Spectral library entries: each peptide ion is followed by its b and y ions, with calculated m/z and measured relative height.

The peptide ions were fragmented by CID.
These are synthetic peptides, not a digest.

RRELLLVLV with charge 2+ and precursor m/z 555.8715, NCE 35
231.170 [77] <y2> / 278.172 [23] <b4++> / 313.210 [118] <b2> / 330.239 [7] <y3> / 334.714 [61] <b5++> / 391.256 [373] <b6++> / 440.790 [989] <b7++> / 442.252 [77] <b3> / 443.323 [38] <y4> / 477.821 [46] <y8++>
497.332 [1000] <b8++> / 555.336 [7] <b4> / 668.420 [20] <b5> / 669.491 [18] <y6> / 781.504 [52] <b6> / 798.534 [4] <y7> / 880.573 [88] <b7> / 954.635 [13] <y8> / 993.657 [23] <b8>

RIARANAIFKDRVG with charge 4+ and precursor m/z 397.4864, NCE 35
166.108 [4] <y3++> / 171.118 [8] <b3++> / 175.108 [9] <y2> / 190.127 [2] <b5+++> / 192.115 [3] <y5+++> / 223.622 [8] <y4++> / 228.142 [14] <b6+++> / 241.138 [12] <y6+++> / 249.169 [43] <b4++> / 251.821 [8] <b7+++>
270.192 [25] <b2> / 287.669 [113] <y5++> / 302.512 [12] <y8+++> / 331.209 [160] <y3> / 338.538 [17] <b9+++> / 340.526 [25] <y9+++> / 341.230 [34] <b3> / 341.709 [183] <b6++> / 361.203 [249] <y6++> / 364.205 [27] <y10+++>
377.228 [907] <b7++> / 381.237 [41] <b10+++> / 416.239 [7] <y11+++> / 417.745 [19] <y7++> / 433.770 [1000] <b8++> / 446.236 [964] <y4> / 453.264 [34] <y8++> / 471.613 [88] <b12+++> / 477.612 [65] <y13+++> / 497.331 [13] <b4>
504.635 [39] <b13+++> / 507.304 [713] <b9++> / 510.285 [201] <y9++> / 545.804 [62] <y10++> / 568.368 [48] <b5> / 571.351 [30] <b10++> / 574.331 [411] <y5> / 628.865 [5] <b11++> / 659.373 [16] <y12++> / 682.411 [15] <b6>
706.915 [5] <b12++> / 715.915 [3] <y13++> / 721.399 [236] <y6> / 753.448 [8] <b7> / 756.450 [1] <b13++> / 834.483 [2] <y7> / 866.532 [9] <b8> / 905.520 [1] <y8>

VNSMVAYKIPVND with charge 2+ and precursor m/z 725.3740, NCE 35
214.119 [20] <b2> / 248.088 [93] <y2> / 301.151 [37] <b3> / 343.198 [7] <y6++> / 347.156 [16] <y3> / 424.729 [18] <y7++> / 432.191 [73] <b4> / 444.209 [727] <y4> / 447.231 [16] <b8++> / 460.248 [14] <y8++>
531.260 [115] <b5> / 552.299 [44] <b10++> / 557.293 [160] <y5> / 575.302 [16] <y10++> / 602.297 [186] <b6> / 618.818 [108] <y11++> / 658.855 [279] <b12++> / 675.840 [65] <y12++> / 685.388 [331] <y6> / 765.360 [143] <b7>
848.451 [335] <y7> / 893.455 [97] <b8> / 919.488 [427] <y8> / 1006.539 [1000] <b9> / 1018.557 [173] <y9> / 1103.592 [23] <b10> / 1149.597 [44] <y10> / 1202.660 [144] <b11> / 1236.629 [85] <y11>

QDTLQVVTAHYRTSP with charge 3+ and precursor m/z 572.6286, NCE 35
203.103 [10] <y2> / 244.093 [55] <b2> / 304.150 [12] <y3> / 312.161 [29] <y5++> / 345.140 [26] <b3> / 380.690 [110] <y6++> / 416.209 [109] <y7++> / 458.225 [157] <b4> / 460.251 [134] <y4> / 466.733 [697] <y8++>
516.267 [1000] <y9++> / 547.285 [61] <b10++> / 565.801 [551] <y10++> / 586.283 [10] <b5> / 623.315 [149] <y5> / 629.831 [829] <y11++> / 685.352 [78] <b6> / 686.373 [259] <y12++> / 706.868 [16] <b12++> / 736.896 [318] <y13++>
757.392 [28] <b13++> / 760.374 [176] <y6> / 784.420 [25] <b7> / 794.410 [157] <y14++> / 800.908 [127] <b14++> / 831.411 [36] <y7> / 885.468 [3] <b8> / 932.458 [76] <y8> / 956.505 [40] <b9> / 1031.527 [22] <y9>
1130.595 [7] <y10> / 1256.627 [1] <b11> / 1472.786 [1] <y13>

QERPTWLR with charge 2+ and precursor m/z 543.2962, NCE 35
175.119 [228] <y1> / 256.135 [5] <b4++> / 258.108 [20] <b2> / 288.169 [92] <y4++> / 288.203 [92] <y2> / 306.659 [8] <b5++> / 336.695 [78] <y5++> / 399.698 [18] <b6++> / 414.746 [1000] <y6++> / 456.240 [41] <b7++>
474.282 [95] <y3> / 479.267 [76] <y7++> / 575.330 [51] <y4> / 612.310 [61] <b5> / 672.383 [740] <y5> / 798.389 [131] <b6> / 828.484 [16] <y6> / 911.473 [571] <b7> / 957.526 [4] <y7>

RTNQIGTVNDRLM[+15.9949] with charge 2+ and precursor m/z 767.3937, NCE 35
258.156 [10] <b2> / 279.137 [22] <y2> / 372.199 [119] <b3> / 382.192 [12] <y6++> / 386.209 [8] <b7++> / 435.238 [470] <y3> / 461.227 [2] <y8++> / 500.258 [65] <b4> / 550.265 [36] <y4> / 550.278 [36] <b10++>
613.342 [183] <b5> / 628.329 [725] <b11++> / 664.308 [65] <y5> / 670.363 [38] <b6> / 684.871 [534] <b12++> / 689.343 [23] <y12++> / 771.411 [8] <b7> / 864.424 [20] <y7> / 870.479 [101] <b8> / 921.446 [61] <y8>
984.522 [64] <b9> / 1034.530 [32] <y9> / 1099.549 [1000] <b10> / 1162.589 [27] <y10> / 1276.631 [8] <y11> / 1368.734 [10] <b12> / 1377.679 [28] <y12>

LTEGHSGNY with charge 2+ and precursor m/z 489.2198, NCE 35
182.081 [208] <y1> / 215.139 [337] <b2> / 289.122 [2] <y5++> / 296.124 [39] <y2> / 313.151 [1] <b6++> / 317.633 [1] <y6++> / 341.661 [4] <b7++> / 344.182 [15] <b3> / 353.146 [16] <y3> / 382.154 [130] <y7++>
398.683 [296] <b8++> / 401.203 [8] <b4> / 432.678 [131] <y8++> / 440.178 [81] <y4> / 538.262 [104] <b5> / 577.237 [24] <y5> / 625.294 [35] <b6> / 634.258 [227] <y6> / 682.315 [55] <b7> / 763.301 [1000] <y7>
796.358 [445] <b8> / 864.348 [229] <y8>

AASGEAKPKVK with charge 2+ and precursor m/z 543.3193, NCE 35
230.114 [10] <b3> / 246.181 [74] <y2> / 308.158 [10] <b7++> / 335.734 [64] <y6++> / 400.255 [74] <y7++> / 416.178 [171] <b5> / 420.732 [37] <b9++> / 428.766 [91] <y8++> / 470.267 [210] <b10++> / 471.329 [409] <y4>
472.282 [1000] <y9++> / 487.215 [100] <b6> / 507.801 [303] <y10++> / 599.424 [241] <y5> / 615.310 [93] <b7> / 670.461 [383] <y6> / 712.362 [13] <b8> / 799.504 [109] <y7> / 840.457 [164] <b9> / 856.525 [126] <y8>
939.526 [330] <b10> / 943.557 [113] <y9>

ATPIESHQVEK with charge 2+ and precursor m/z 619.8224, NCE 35
173.092 [1] <b2> / 270.145 [1] <b3> / 276.155 [8] <y2> / 364.190 [1] <y6++> / 375.224 [8] <y3> / 383.229 [4] <b4> / 428.712 [4] <y7++> / 482.248 [1] <b9++> / 485.254 [9] <y8++> / 503.282 [16] <y4>
512.271 [7] <b5> / 533.780 [1000] <y9++> / 546.770 [5] <b10++> / 584.304 [31] <y10++> / 599.304 [5] <b6> / 640.341 [18] <y5> / 727.373 [57] <y6> / 736.362 [9] <b7> / 856.416 [95] <y7> / 864.421 [7] <b8>
963.489 [16] <b9> / 969.500 [21] <y8> / 1066.553 [57] <y9> / 1092.532 [18] <b10>

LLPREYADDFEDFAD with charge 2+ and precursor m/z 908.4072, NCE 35
324.228 [2] <b3> / 352.150 [28] <y3> / 422.240 [1] <b7++> / 467.177 [31] <y4> / 480.329 [14] <b4> / 537.267 [4] <b9++> / 596.220 [34] <y5> / 609.372 [23] <b5> / 675.322 [23] <b11++> / 732.836 [171] <b12++>
743.288 [46] <y6> / 746.797 [17] <y12++> / 772.435 [113] <b6> / 795.323 [1000] <y13++> / 806.370 [454] <b13++> / 841.888 [682] <b14++> / 843.472 [143] <b7> / 851.865 [35] <y14++> / 858.315 [41] <y7> / 958.499 [89] <b8>
973.342 [27] <y8> / 1044.379 [52] <y9> / 1073.526 [93] <b9> / 1207.443 [14] <y10> / 1220.595 [127] <b10> / 1336.485 [15] <y11> / 1349.637 [128] <b11> / 1464.664 [97] <b12> / 1492.586 [2] <y12> / 1589.639 [55] <y13>
1611.733 [14] <b13> / 1682.770 [1] <b14> / 1702.723 [1] <y14>

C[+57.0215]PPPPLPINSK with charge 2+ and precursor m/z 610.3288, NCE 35
234.145 [4] <y2> / 258.091 [21] <b2> / 336.208 [1] <y6++> / 348.188 [8] <y3> / 355.143 [31] <b3> / 384.734 [23] <y7++> / 433.261 [67] <y8++> / 452.196 [7] <b4> / 461.272 [8] <y4> / 481.787 [1000] <y9++>
530.313 [73] <y10++> / 549.249 [8] <b5> / 558.325 [71] <y5> / 662.333 [17] <b6> / 671.409 [5] <y6> / 759.386 [3] <b7> / 768.461 [61] <y7> / 865.514 [71] <y8> / 872.470 [5] <b8> / 962.567 [262] <y9>
986.513 [7] <b9> / 1059.620 [1] <y10> / 1073.545 [22] <b10>

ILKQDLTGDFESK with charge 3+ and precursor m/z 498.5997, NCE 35
147.113 [2] <y1> / 182.097 [1] <y3++> / 227.175 [170] <b2> / 234.145 [150] <y2> / 242.168 [16] <b4++> / 255.632 [10] <y4++> / 299.682 [34] <b5++> / 313.145 [5] <y5++> / 341.656 [27] <y6++> / 355.270 [11] <b3>
356.224 [176] <b6++> / 363.187 [19] <y3> / 392.180 [505] <y7++> / 406.747 [271] <b7++> / 435.258 [34] <b8++> / 448.722 [19] <y8++> / 483.329 [40] <b4> / 492.772 [863] <b9++> / 506.235 [2] <y9++> / 510.256 [111] <y4>
566.306 [26] <b10++> / 570.264 [34] <y10++> / 598.356 [148] <b5> / 625.283 [380] <y5> / 630.827 [140] <b11++> / 634.312 [1000] <y11++> / 674.343 [12] <b12++> / 682.304 [746] <y6> / 690.854 [358] <y12++> / 711.440 [220] <b6>
783.352 [492] <y7> / 812.488 [44] <b7> / 869.509 [4] <b8> / 896.436 [7] <y8> / 984.536 [6] <b9> / 1011.463 [3] <y9> / 1131.604 [1] <b10> / 1139.521 [7] <y10>

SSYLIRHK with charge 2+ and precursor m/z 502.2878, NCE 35
147.113 [108] <y1> / 175.071 [255] <b2> / 277.182 [110] <y4++> / 284.172 [127] <y2> / 333.724 [87] <y5++> / 338.135 [321] <b3> / 415.256 [811] <y6++> / 440.273 [504] <y3> / 451.219 [301] <b4> / 458.772 [129] <y7++>
553.357 [720] <y4> / 564.303 [143] <b5> / 666.441 [566] <y5> / 720.404 [458] <b6> / 829.504 [573] <y6> / 857.463 [1000] <b7> / 916.536 [28] <y7>

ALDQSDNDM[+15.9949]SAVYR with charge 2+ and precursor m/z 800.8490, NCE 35
300.155 [66] <b3> / 338.182 [946] <y2> / 428.214 [121] <b4> / 429.195 [21] <y7++> / 437.251 [597] <y3> / 486.216 [5] <y8++> / 508.288 [256] <y4> / 515.246 [114] <b5> / 587.246 [42] <y10++> / 595.320 [458] <y5>
630.273 [157] <b6> / 651.275 [329] <y11++> / 708.788 [775] <y12++> / 742.355 [326] <y6> / 744.316 [86] <b7> / 765.330 [106] <y13++> / 857.382 [385] <y7> / 859.343 [142] <b8> / 971.425 [519] <y8> / 1006.378 [117] <b9>
1086.452 [701] <y9> / 1093.410 [76] <b10> / 1164.447 [242] <b11> / 1173.484 [1000] <y10> / 1263.516 [555] <b12> / 1301.543 [66] <y11> / 1416.570 [115] <y12> / 1426.579 [175] <b13> / 1529.654 [1] <y13>